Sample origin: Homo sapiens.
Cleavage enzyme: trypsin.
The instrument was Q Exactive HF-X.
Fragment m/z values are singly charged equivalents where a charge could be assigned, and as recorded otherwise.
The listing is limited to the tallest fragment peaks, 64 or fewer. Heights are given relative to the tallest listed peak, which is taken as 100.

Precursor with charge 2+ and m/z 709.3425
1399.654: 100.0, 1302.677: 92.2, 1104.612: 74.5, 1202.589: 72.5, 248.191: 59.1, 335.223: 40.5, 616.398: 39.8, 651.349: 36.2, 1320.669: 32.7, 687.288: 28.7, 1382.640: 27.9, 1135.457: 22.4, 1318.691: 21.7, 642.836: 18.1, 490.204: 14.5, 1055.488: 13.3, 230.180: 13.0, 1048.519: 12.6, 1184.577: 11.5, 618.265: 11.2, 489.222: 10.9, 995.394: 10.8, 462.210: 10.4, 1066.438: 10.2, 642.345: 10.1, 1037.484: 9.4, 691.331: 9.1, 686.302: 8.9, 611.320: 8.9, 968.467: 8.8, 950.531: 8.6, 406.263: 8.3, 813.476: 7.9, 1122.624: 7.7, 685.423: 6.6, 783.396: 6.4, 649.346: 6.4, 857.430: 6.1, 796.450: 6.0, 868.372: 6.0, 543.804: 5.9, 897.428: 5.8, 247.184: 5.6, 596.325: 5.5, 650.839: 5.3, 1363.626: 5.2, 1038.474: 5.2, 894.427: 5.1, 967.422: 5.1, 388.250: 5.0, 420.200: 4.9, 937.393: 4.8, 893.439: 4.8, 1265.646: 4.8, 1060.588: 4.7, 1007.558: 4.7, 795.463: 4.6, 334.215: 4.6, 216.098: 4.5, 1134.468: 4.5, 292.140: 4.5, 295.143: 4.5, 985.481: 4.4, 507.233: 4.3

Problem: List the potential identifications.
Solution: QSPGHQS[+79.9663]PLASPK[+4.0251] [99%]

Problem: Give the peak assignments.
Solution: 216.098: b2, 230.180: y2-H2O, 248.191: y2, 292.140: PGH internal, 295.143: b3-H2O, 335.223: y3, 388.250: y4-H2O, 406.263: y4, 420.200: PGHQ internal, 489.222: b5-H2O, 490.204: b5-NH3, 507.233: b5, 596.325: y12-H3PO4++, 616.398: y6, 618.265: b6-NH3, 685.423: y7-H3PO4, 783.396: y7, 813.476: y8-H3PO4, 893.439: y8-H2O, 894.427: y8-NH3, 950.531: y9-H3PO4, 985.481: b10-H3PO4, 995.394: b9-NH3, 1007.558: y10-H3PO4, 1048.519: y9, 1066.438: b10-NH3, 1104.612: y11-H3PO4, 1184.577: y11-H2O, 1202.589: y11

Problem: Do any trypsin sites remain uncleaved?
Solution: There are none.

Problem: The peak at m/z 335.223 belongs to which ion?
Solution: For m/z 335.223, the assignment is y3: the last 3 residues (SPK), charge 1+.

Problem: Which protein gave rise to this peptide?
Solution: Zinc finger protein 687 (ZNF687, Q8N1G0), residues 265 to 277.